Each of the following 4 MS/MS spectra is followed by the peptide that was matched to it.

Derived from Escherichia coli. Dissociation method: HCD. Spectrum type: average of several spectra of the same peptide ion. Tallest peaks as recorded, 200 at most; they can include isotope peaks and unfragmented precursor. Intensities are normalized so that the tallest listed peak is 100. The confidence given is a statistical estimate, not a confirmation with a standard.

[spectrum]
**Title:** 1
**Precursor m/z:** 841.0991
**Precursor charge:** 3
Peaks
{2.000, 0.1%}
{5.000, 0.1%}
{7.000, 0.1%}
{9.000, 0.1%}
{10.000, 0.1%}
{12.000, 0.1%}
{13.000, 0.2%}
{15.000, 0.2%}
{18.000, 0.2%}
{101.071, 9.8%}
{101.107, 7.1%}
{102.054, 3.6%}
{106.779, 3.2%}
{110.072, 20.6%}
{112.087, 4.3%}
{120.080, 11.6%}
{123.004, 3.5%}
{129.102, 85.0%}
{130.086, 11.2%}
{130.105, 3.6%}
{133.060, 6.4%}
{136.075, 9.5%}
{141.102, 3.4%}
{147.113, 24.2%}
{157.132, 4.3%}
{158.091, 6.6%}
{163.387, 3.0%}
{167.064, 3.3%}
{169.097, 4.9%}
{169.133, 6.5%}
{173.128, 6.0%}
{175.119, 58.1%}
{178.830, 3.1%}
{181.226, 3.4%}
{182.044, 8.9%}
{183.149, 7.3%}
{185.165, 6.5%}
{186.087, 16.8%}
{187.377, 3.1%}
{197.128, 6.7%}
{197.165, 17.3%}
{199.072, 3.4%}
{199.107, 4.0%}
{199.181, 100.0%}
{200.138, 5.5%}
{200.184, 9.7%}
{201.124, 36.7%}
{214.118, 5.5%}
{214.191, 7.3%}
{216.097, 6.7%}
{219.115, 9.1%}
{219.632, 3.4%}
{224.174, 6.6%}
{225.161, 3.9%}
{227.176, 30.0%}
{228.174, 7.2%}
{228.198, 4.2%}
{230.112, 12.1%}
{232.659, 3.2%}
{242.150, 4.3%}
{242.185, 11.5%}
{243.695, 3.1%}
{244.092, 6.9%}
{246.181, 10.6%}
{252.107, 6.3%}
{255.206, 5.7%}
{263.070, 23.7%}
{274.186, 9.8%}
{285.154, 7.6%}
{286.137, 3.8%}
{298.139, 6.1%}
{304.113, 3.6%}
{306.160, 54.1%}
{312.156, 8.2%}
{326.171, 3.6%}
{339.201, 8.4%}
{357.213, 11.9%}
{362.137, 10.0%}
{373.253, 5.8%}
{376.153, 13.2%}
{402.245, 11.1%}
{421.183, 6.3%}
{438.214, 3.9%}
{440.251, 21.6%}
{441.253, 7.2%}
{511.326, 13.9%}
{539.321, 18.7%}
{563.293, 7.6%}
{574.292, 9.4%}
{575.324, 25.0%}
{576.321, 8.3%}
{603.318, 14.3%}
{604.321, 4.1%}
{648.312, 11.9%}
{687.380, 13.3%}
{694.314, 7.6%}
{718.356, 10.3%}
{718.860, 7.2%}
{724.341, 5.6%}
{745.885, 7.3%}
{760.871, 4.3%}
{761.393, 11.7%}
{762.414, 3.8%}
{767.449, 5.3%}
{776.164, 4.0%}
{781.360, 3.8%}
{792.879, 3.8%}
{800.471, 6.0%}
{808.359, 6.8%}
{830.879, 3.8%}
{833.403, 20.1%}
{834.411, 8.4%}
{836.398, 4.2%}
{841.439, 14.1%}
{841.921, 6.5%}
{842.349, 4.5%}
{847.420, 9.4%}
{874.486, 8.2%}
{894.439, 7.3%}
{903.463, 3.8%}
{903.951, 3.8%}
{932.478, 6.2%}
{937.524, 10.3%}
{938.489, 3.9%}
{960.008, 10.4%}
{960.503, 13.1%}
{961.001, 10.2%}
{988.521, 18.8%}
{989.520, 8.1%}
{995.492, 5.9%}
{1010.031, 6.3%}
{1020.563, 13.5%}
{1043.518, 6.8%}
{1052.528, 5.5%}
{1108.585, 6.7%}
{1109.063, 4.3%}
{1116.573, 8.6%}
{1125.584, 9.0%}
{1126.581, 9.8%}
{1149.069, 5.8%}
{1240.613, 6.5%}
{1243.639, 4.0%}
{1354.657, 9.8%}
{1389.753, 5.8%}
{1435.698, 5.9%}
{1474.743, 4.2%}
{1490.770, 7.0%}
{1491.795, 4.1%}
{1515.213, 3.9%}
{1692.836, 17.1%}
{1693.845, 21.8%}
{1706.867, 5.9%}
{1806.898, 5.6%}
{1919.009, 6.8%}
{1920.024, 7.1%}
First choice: DN[+0.9840]LGVLARDLVNDHNIIQVDMR (0.85); DNLGVLARDLVN[+0.9840]DHNIIQVDMR (0.05)
The peaks do not settle the modification site.
Modifications: deamidation on N2; Source protein: Esterase YbfF (ybfF, P75736); Position in protein: 30-51; Order taken from the database: D1-V11, Q18-V19
Identified fragments, assuming the first:
101.071,immonium Q
110.072,immonium H
112.087,immonium R-NH3
158.091,y1-NH3
175.119,y1
286.137,N[+0.9840]LG internal
306.160,y2
421.183,y3
563.293,y9(2+)
575.324,b11-H2O(2+)
648.312,y5
718.356,y12-H2O(2+)
718.860,y12-H2O(2+) 13C
761.393,y6
874.486,y7
988.521,y8
989.520,y8 13C
1052.528,y18-NH3(2+)
1108.585,b20(2+)
1125.584,y9
1126.581,y9 13C
1240.613,y10
1354.657,y11
1435.698,y12-H2O

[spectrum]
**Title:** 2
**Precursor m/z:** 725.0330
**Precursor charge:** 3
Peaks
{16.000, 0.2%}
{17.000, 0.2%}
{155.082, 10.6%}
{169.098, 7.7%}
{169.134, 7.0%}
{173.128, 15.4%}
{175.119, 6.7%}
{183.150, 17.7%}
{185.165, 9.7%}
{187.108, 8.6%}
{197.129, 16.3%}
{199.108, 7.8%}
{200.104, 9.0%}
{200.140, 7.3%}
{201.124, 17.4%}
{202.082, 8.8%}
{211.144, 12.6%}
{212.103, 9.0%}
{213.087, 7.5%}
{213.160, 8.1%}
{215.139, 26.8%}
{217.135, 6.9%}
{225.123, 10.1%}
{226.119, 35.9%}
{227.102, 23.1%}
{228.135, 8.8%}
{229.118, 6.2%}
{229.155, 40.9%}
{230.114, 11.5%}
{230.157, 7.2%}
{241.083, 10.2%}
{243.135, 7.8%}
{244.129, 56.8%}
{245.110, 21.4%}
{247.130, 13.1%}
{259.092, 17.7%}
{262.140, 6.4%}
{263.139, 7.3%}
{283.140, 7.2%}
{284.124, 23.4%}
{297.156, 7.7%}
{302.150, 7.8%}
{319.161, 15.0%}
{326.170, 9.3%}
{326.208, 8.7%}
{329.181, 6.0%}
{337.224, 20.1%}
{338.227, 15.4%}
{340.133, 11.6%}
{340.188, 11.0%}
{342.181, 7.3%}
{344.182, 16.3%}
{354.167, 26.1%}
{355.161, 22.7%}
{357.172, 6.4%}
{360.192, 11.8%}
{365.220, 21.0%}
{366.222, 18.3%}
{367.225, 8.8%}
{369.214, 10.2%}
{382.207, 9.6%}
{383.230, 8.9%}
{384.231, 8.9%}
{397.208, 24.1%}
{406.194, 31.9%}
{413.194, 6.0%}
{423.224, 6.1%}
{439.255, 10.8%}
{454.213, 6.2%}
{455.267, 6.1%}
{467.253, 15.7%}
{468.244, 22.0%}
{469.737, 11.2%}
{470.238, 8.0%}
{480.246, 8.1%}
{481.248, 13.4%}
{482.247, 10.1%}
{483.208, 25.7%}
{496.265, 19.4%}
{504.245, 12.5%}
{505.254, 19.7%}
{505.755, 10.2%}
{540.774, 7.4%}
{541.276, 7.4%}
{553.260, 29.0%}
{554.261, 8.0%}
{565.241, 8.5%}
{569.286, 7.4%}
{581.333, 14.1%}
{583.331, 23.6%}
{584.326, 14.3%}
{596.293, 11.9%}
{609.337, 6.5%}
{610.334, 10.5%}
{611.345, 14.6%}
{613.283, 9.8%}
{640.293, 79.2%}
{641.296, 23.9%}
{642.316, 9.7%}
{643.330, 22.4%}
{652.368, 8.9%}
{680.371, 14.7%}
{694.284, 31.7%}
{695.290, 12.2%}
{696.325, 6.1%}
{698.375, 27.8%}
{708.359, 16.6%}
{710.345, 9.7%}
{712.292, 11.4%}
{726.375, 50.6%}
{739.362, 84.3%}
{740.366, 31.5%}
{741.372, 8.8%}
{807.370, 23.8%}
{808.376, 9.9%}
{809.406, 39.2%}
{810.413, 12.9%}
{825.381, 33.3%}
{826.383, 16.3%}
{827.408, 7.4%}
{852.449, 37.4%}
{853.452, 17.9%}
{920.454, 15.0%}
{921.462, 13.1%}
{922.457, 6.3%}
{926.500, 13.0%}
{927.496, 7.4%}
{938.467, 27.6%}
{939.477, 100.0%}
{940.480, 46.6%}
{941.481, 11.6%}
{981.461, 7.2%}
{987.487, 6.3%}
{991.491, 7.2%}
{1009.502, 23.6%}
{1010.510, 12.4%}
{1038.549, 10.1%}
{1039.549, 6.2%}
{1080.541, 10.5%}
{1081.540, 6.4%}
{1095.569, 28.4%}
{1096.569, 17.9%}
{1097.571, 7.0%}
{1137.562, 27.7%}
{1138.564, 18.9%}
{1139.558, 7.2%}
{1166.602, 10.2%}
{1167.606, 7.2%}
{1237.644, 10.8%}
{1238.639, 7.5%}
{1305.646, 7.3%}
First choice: E[-18.0106]PM[+15.9949]PQELIAAGVSLVSFSGDK (0.99)
Modifications: cyclisation to pyroglutamate on E1 and oxidation on M3; Source protein: L-seryl-tRNA(Sec) selenium transferase (selA, P0A821); Position in protein: 275-295; Order taken from the database: E1-I8, D20-K21
Identified fragments:
200.104,AAG internal
228.135,AGV internal
244.129,y2-H2O
245.110,y2-NH3
262.140,y2
319.161,y3
355.161,PQE internal
406.194,y4
468.244,PQEL internal
553.260,y5
554.261,y5 13C
581.333,PQELI internal
640.293,y6
641.296,y6 13C
652.368,PQELIA internal
739.362,y7
740.366,y7 13C
741.372,y7 13C2
852.449,y8
853.452,y8 13C
939.477,y9
940.480,y9 13C
941.481,y9 13C2
1038.549,y10
1039.549,y10 13C
1095.569,y11
1096.569,y11 13C
1097.571,y11 13C2
1166.602,y12
1167.606,y12 13C
1237.644,y13
1238.639,y13 13C

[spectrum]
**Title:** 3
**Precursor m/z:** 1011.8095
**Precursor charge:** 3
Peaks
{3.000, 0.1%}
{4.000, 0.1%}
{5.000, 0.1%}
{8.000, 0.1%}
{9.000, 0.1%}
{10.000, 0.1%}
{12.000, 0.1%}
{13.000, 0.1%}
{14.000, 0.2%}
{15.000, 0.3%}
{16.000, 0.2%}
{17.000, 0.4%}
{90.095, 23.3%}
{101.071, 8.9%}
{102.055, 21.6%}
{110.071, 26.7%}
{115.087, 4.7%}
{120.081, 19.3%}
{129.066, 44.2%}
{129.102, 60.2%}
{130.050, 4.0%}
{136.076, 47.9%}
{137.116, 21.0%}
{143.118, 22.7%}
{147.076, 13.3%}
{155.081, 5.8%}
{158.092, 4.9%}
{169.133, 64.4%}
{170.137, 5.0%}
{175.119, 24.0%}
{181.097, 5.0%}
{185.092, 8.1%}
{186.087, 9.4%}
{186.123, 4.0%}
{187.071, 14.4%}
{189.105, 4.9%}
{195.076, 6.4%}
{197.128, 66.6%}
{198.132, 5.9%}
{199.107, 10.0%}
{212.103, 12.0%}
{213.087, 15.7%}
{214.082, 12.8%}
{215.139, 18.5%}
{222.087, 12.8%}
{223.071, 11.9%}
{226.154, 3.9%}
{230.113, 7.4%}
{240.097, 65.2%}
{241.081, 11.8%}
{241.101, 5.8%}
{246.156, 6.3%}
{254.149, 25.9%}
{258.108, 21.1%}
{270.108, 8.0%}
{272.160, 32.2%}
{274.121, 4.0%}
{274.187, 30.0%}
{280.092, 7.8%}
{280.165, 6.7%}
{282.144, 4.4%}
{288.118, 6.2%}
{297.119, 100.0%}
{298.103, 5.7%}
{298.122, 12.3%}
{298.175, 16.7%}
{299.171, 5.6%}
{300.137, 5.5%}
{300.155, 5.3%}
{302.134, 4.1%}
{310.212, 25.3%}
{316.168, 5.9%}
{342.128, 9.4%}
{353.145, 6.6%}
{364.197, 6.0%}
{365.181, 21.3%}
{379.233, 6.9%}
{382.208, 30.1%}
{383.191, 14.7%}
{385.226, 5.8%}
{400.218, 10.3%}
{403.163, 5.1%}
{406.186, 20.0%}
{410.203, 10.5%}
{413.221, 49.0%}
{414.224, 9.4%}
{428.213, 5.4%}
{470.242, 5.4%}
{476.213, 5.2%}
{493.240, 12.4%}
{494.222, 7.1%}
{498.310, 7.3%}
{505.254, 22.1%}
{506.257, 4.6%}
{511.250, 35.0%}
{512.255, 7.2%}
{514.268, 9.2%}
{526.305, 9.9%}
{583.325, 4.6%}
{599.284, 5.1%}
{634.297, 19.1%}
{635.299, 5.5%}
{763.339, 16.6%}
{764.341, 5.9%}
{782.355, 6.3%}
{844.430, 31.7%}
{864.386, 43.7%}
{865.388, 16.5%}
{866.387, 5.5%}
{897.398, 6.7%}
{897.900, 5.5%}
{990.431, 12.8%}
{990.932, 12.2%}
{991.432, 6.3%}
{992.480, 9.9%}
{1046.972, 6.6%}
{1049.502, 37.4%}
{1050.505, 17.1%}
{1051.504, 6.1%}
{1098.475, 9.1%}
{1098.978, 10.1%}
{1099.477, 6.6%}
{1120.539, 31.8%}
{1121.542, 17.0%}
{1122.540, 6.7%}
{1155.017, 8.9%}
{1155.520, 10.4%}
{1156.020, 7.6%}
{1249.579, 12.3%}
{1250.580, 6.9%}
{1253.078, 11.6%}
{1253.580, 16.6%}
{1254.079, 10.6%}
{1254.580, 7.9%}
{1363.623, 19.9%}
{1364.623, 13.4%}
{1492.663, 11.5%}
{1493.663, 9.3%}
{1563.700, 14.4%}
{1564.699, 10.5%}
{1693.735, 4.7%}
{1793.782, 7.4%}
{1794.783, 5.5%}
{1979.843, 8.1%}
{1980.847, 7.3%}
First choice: EQGLTPVLCIGETEAENEAGKTEEVC[+57.0215]AR (0.99)
Modifications: carbamidomethylation on C26; Source protein: Triosephosphate isomerase (tpiA, P0A858); Position in protein: 118-145; Order taken from the database: E1-Q2, G3-L4, P6-V7, G11-E12, T13-E14
Identified fragments:
101.071,immonium Q
102.055,a1
158.092,y1-NH3
175.119,y1
230.113,a2
240.097,b2-H2O
241.081,b2-NH3
241.101,b2-H2O 13C
246.156,y2
254.149,GLT-H2O internal
258.108,b2
270.108,GET-H2O internal
272.160,GLT internal
274.121,CIG internal
280.165,TPV-H2O internal
282.144,IGE-H2O internal
288.118,GET internal
297.119,b3-H2O
298.103,b3-NH3
298.122,b3-H2O 13C
298.175,TPV internal
299.171,QGL internal
300.155,IGE internal
302.134,TEA internal
310.212,PVL internal
316.168,VLC internal
400.218,a4
403.163,CIGE internal
406.186,y3
410.203,b4-H2O
413.221,PVLC internal
414.224,PVLC internal 13C
428.213,b4
505.254,y4
506.257,y4 13C
511.250,b5-H2O
512.255,b5-H2O 13C
526.305,PVLCI internal
583.325,PVLCIG internal
634.297,y5
635.299,y5 13C
763.339,y6
764.341,y6 13C
782.355,y14(2+)
864.386,y7
865.388,y7 13C
866.387,y7 13C2
897.398,y16(2+)
897.900,y16(2+) 13C
990.431,y18(2+)
990.932,y18(2+) 13C
991.432,y18(2+) 13C2
992.480,y8
1046.972,y19(2+)
1049.502,y9
1050.505,y9 13C
1051.504,y9 13C2
1098.475,y20(2+)
1098.978,y20(2+) 13C
1099.477,y20(2+) 13C2
1120.539,y10
1121.542,y10 13C
1122.540,y10 13C2
1155.017,y21(2+)
1155.520,y21(2+) 13C
1156.020,y21(2+) 13C2
1249.579,y11
1250.580,y11 13C
1253.078,y23(2+)
1253.580,y23(2+) 13C
1254.079,y23(2+) 13C2
1254.580,y23(2+) 13C3
1363.623,y12
1364.623,y12 13C
1492.663,y13
1493.663,y13 13C
1563.700,y14
1564.699,y14 13C
1793.782,y16
1794.783,y16 13C
1979.843,y18
1980.847,y18 13C

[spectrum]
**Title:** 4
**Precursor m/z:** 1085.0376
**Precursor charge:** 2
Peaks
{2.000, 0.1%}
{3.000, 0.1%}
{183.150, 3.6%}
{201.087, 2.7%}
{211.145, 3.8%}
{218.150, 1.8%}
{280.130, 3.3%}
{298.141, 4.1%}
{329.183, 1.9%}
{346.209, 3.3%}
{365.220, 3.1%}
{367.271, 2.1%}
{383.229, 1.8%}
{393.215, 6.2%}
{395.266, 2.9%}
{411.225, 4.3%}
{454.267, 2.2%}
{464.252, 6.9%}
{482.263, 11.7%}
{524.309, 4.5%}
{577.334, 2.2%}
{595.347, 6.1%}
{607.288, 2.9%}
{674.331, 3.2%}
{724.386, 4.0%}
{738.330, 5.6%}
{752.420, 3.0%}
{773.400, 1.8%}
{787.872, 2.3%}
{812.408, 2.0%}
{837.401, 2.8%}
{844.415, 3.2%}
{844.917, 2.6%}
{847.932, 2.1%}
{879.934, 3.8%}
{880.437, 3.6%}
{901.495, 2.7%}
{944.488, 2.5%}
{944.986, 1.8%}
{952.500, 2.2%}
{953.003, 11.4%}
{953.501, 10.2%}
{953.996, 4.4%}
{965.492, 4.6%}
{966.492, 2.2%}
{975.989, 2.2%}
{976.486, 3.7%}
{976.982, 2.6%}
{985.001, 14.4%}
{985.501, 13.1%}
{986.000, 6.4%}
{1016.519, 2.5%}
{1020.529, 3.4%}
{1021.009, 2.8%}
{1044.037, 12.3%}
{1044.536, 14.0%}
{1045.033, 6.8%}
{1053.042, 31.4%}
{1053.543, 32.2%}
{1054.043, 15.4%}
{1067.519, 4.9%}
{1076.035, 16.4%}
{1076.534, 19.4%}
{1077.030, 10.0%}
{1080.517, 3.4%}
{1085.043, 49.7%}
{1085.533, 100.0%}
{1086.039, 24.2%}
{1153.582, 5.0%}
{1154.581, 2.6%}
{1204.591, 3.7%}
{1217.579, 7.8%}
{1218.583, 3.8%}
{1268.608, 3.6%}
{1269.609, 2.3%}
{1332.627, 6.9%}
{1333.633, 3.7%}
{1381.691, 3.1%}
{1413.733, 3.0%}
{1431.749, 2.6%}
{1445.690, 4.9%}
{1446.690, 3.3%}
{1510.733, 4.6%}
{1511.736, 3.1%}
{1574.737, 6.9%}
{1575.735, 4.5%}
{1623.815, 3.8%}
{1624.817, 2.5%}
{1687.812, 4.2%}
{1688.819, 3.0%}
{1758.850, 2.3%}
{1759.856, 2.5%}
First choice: EAPLAIELDHDKVMNM[+15.9949]QAK (0.85); EAPLAIELDHDKVM[+15.9949]NMQAK (0.10)
The peaks do not settle the modification site.
Modifications: oxidation on M16; Source protein: Large ribosomal subunit protein bL25 (rplY, P68919); Position in protein: 35-53; Order taken from the database: L8-D9, N15-M16, A18-K19
Identified fragments, assuming the first:
183.150,PL-CO internal
201.087,b2
211.145,PL internal
218.150,y2
280.130,b3-H2O
298.141,b3
329.183,y3-NH3
346.209,y3
383.229,a4
393.215,b4-H2O
395.266,PLAI internal
411.225,b4
454.267,a5
464.252,b5-H2O
482.263,b5
524.309,PLAIE internal
577.334,b6-H2O
595.347,b6
607.288,y5
674.331,y6-CH4SO
724.386,b7
738.330,y6
773.400,y7-CH4SO
787.872,y13(2+)
812.408,y14-CH4SO(2+)
837.401,y7
844.415,y14(2+)
844.917,y14(2+) 13C
847.932,y15-CH4SO(2+)
879.934,y15(2+)
880.437,y15(2+) 13C
901.495,y8-CH4SO
952.500,b9
953.003,y17-CH4SO(2+)
953.501,y17-CH4SO(2+) 13C
953.996,y17-CH4SO(2+) 13C2
965.492,y8
966.492,y8 13C
975.989,y17-H2O(2+)
976.486,y17-H2O(2+) 13C
976.982,y17-H2O(2+) 13C2
985.001,y17(2+)
985.501,y17(2+) 13C
986.000,y17(2+) 13C2
1016.519,y9-CH4SO
1020.529,y18(2+)
1053.042,p-CH4SO(2+)
1053.543,p-CH4SO(2+) 13C
1054.043,p-CH4SO(2+) 13C2
1076.035,p-H2O(2+)
1076.534,p-H2O(2+) 13C
1077.030,p-H2O(2+) 13C2
1080.517,y9
1085.043,p(2+)
1085.533,p(2+) 13C
1086.039,p(2+) 13C2
1153.582,y10-CH4SO
1154.581,y10-CH4SO 13C
1204.591,b11
1217.579,y10
1218.583,y10 13C
1268.608,y11-CH4SO
1269.609,y11-CH4SO 13C
1381.691,y12-CH4SO
1413.733,b13-H2O
1431.749,b13
1445.690,y12
1446.690,y12 13C
1510.733,y13-CH4SO
1511.736,y13-CH4SO 13C
1574.737,y13
1575.735,y13 13C
1623.815,y14-CH4SO
1624.817,y14-CH4SO 13C
1687.812,y14
1688.819,y14 13C
1758.850,y15
1759.856,b16-CH4SO